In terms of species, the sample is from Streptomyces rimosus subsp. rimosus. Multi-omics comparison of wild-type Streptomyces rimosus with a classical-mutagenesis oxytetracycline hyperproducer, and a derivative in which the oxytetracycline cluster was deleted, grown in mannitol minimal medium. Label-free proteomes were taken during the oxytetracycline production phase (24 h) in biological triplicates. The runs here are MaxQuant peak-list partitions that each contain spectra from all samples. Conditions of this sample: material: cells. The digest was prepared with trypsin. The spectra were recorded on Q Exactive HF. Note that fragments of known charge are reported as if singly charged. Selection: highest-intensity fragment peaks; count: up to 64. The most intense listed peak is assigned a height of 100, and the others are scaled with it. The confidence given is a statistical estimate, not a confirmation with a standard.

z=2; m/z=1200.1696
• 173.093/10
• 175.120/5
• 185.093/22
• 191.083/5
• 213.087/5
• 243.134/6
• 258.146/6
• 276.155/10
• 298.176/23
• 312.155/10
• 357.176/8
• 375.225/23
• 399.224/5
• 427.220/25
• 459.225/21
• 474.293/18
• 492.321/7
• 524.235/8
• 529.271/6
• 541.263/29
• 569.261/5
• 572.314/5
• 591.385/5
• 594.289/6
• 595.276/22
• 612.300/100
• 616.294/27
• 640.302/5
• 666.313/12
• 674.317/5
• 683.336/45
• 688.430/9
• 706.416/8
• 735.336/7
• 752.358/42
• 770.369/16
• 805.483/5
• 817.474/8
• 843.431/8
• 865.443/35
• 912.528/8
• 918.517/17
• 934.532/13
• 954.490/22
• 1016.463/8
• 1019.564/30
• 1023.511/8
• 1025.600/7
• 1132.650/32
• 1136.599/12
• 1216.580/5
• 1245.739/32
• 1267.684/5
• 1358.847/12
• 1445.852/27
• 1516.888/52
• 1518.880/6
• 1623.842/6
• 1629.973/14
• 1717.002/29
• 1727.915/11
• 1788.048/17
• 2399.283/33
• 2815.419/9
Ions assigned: 276.155 -> y2+, 375.225 -> y3+, 474.293 -> y4+, 688.430 -> y6+, 817.474 -> y7+, 918.517 -> y8+, 1019.564 -> y9+, 1132.650 -> y10+, 1245.739 -> y11+, 1445.852 -> y13+, 1516.888 -> y14+, 1629.973 -> y15+, 1717.002 -> y16+, 1788.048 -> y17+, 185.093 -> b2+, 298.176 -> b3+, 427.220 -> b4+, 541.263 -> b5+, 612.300 -> b6+, 683.336 -> b7+, 770.369 -> b8+, 954.490 -> b10+, 1267.684 -> b13+, 258.146 -> y2-H2O+, 524.235 -> b5-NH3+, 594.289 -> b6-H2O+, 595.276 -> b6-NH3+, 666.313 -> b7-NH3+, 752.358 -> b8-H2O+, 865.443 -> b9-H2O+, 1023.511 -> b11-H2O+, 1136.599 -> b12-H2O+, 399.224 -> a4+, 243.134 -> int. LE, 357.176 -> int. LEN
Best match: (+26.02)-SALENAASIASLLLTTETLVVEK
Assignment confidence: very likely, 85%
PTMs: an acetaldehyde adduct on the N-terminus
Mass error: +1.7 ppm
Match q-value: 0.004
Source protein: Chaperonin GroEL (groL2, A0ABY3Z609)
Position in protein: 502-524
Neutral mass: 2398.325 Da